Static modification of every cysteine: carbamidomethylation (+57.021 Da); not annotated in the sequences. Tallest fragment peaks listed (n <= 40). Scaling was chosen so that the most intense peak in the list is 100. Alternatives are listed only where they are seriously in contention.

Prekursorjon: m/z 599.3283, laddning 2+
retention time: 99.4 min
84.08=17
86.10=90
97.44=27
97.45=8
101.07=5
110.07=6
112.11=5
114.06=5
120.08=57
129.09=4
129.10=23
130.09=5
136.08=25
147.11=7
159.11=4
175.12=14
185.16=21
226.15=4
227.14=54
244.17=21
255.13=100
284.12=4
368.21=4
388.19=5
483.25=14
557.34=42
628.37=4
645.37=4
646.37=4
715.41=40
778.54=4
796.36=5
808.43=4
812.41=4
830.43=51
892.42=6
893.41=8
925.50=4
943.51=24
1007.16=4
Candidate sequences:
1. [Delta:H(2)C(2)]-LDIDSAPITAR - 85%
PTMs: an acetaldehyde adduct on the N-terminus; Calculated monoisotopic mass: 1196.6401 Da; Intensity explained: 61%; Bond coverage: 6 of 10; Neutral mass: 1196.642 Da
Peak labels:
* 86.10 = Imm-L/I
* 112.11 = a1
* 175.12 = y1
* 227.14 = a2
* 255.13 = b2
* 368.21 = b3
* 483.25 = b4
* 557.34 = y5
* 628.37 = y6
* 715.41 = y7
* 812.41 = y8-H2O
* 830.43 = y8
* 925.50 = y9-H2O
* 943.51 = y9

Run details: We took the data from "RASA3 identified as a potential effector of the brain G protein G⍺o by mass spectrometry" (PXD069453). The sample derives from Mus musculus. Digestion of the proteins employed trypsin. The instrument was Q Exactive Plus, and the fragmentation method was HCD.